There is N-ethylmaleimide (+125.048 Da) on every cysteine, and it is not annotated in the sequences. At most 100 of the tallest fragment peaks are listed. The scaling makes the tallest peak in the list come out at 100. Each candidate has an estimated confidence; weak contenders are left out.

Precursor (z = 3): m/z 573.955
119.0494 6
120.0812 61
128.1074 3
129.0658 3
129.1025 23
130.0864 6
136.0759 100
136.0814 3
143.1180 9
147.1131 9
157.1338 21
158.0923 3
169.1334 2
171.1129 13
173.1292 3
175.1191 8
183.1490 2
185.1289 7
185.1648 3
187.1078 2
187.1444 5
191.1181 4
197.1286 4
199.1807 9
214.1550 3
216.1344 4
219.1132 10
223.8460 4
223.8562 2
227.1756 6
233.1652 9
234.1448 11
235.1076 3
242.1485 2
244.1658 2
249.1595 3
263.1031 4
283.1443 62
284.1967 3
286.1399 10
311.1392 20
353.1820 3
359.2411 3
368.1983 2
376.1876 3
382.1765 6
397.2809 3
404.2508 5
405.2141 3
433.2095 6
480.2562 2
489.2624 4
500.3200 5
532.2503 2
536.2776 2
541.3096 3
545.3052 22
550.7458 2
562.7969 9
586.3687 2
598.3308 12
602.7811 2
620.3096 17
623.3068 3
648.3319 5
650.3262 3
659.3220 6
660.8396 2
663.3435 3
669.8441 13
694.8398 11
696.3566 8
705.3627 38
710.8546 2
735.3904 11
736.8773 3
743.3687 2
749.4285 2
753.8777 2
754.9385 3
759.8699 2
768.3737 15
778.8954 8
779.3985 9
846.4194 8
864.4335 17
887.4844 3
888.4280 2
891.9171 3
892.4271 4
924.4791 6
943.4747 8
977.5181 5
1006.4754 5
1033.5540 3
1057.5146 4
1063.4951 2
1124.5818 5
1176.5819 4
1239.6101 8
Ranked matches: {"YFAVDFIEHGHGLSK": "99%"}
Modifications: none | Chemical formula: C81H114N20O22 | Theoretical neutral mass: 1718.8417 Da | Intensity explained: 67% | Cleavages seen: 13 of 14 | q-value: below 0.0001 | Protein match: Nuclear pore membrane glycoprotein 210 (Gp210, A1Z6H7) | Position in protein: 1702-1716 | Organism: Drosophila melanogaster | Residues the ladder does not order: G12-L13
Identified fragments: 147.1131: y(1); 234.1448: y(2); 404.2508: y(4); 541.3096: y(5); 598.3308: y(6); 735.3904: y(7); 368.1983: y(7)(2+); 864.4335: y(8); 977.5181: y(9); 489.2624: y(9)(2+); 1124.5818: y(10); 562.7969: y(10)(2+); 1239.6101: y(11); 620.3096: y(11)(2+); 669.8441: y(12)(2+); 705.3627: y(13)(2+); 778.8954: y(14)(2+); 311.1392: b(2); 382.1765: b(3); 129.1025: y(1)-H2O; 130.0864: y(1)-NH3; 216.1344: y(2)-H2O; 846.4194: y(8)-H2O; 480.2562: y(9)-H2O(2+); 660.8396: y(12)-H2O(2+); 696.3566: y(13)-H2O(2+); 283.1443: a(2); 143.1180: internal AV-CO; 171.1129: internal AV; 191.1181: internal FA-CO; 219.1132: internal FA; 235.1076: internal DF-CO; 263.1031: internal DF; 286.1399: internal AVD; 376.1876: internal DFI; 433.2095: internal FAVD; 120.0812: F immonium; 136.0759: Y immonium; 779.3985: y(14)(2+) M+1

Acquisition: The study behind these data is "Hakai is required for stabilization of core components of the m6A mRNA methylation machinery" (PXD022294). Sample source (organism): Drosophila melanogaster. Conditions of this sample: strain: S2R+; material: cells; genotype: control knockdown (lacZ dsRNA). The sample was digested using trypsin. MS2 spectra: HCD, acquired on Q Exactive Plus.